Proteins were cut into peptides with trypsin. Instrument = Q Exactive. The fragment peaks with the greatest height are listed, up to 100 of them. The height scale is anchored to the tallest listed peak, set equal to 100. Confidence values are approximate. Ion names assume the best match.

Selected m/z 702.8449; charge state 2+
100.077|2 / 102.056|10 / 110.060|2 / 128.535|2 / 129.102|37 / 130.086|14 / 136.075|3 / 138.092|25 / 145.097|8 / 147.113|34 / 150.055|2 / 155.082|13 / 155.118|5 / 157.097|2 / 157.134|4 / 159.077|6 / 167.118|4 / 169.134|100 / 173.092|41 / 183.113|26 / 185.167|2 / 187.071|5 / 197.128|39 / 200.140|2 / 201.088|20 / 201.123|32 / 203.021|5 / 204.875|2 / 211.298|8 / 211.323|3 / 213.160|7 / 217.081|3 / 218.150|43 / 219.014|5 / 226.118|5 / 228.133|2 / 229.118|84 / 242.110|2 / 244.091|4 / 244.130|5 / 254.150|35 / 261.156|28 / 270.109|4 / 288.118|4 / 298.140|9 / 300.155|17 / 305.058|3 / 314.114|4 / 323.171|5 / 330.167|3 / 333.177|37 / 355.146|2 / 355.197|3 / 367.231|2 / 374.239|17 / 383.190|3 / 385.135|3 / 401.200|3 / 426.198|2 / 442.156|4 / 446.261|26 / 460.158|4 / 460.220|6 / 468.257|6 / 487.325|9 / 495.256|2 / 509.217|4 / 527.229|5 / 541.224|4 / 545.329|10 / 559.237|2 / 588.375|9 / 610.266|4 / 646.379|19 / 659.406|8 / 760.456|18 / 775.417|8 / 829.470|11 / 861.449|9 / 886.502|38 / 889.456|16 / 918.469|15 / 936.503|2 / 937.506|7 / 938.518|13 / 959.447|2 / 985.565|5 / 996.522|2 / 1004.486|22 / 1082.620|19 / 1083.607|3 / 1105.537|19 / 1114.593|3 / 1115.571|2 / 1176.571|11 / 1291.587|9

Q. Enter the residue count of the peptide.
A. 13 amino acid residues.

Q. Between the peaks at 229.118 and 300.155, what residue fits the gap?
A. The gap is 71.037, which matches alanine (A), residue mass 71.037.

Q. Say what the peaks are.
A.
Imm-E: 102.056
y1-H2O: 129.102
y1-NH3: 130.086
y1: 147.113
y2-H2O: 200.140
a2: 201.123
y2: 218.150
b2: 229.118
internal-DAT-H2O: 270.109
internal-DAT: 288.118
b3: 300.155
internal-ETV: 330.167
y3: 333.177
b4-H2O: 383.190
b4: 401.200
y4: 446.261
y5: 545.329
y6: 646.379
y7: 775.417
y8: 889.456
y9: 1004.486
y10: 1105.537
y11: 1176.571
y12: 1291.587

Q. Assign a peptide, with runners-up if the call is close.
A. LDATDNETVIDAK, secure, 99%